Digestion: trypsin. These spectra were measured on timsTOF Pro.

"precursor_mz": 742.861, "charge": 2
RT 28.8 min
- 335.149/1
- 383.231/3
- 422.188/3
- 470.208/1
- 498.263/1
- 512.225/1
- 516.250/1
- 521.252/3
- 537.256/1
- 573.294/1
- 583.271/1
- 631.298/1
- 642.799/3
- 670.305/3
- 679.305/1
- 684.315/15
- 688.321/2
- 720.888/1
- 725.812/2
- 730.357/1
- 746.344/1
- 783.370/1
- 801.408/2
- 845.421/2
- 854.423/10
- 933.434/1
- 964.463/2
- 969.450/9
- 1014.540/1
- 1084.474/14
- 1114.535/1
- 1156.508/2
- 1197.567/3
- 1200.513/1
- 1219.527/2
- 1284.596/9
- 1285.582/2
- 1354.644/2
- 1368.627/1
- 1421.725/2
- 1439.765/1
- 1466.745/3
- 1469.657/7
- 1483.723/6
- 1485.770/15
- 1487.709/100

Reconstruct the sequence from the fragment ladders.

Given a precursor m/z of 742.861 and a charge of 2+, the neutral mass equals 1483.707 Da.

From the C-terminus, the y series, with water plus one proton (19.018) as its origin:
y2 335.149: +316.131 = a gap that may be C(+57.02) + R (this step gives no order)
y3 422.188: +87.039 = S
y4 521.252: +99.064 = V
y5 684.315: +163.063 = Y
y7 854.423: +170.108 = a gap that may be A + V, or G + L/I (this step gives no order)
y8 969.450: +115.027 = D
y9 1084.474: +115.024 = D
y10 1197.567: +113.093 = L/I
y11 1284.596: +87.029 = S
Last y ion to MH+: 200.12 = a gap that may be L/I + S, or T + V (this step gives no order)

From the N-terminus, the b series, with one proton (1.007) as its origin:
b(n) 631.298: +630.291 = a gap (residues unknown)
b(n) 688.321: +57.023 = G
b(n) 801.408: +113.087 = L/I
b(n) 964.463: +163.055 = Y

From these steps alone: {200.12}SLDDGLYVS{316.131}. Leu and Ile weigh the same, so both are written L.

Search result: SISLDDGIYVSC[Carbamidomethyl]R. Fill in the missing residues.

The gap of 200.12 is SI, calculated 200.116.
The gap of 316.131 is C[Carbamidomethyl]R, calculated 316.132.
Peptide mass: 1483.698 Da (calculated).

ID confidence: confident
Peak labels:
- 335.15: y2+
- 383.23: b4-H2O+
- 422.19: y3+
- 498.26: b5-H2O+
- 521.25: y4+
- 631.30: b6+
- 642.80: y11++
- 670.31: b7-H2O+
- 684.32: y5+
- 688.32: b7+
- 801.41: b8+
- 854.42: y7+
- 964.46: b9+
- 969.45: y8+
- 1084.47: y9+
- 1197.57: y10+
- 1284.60: y11+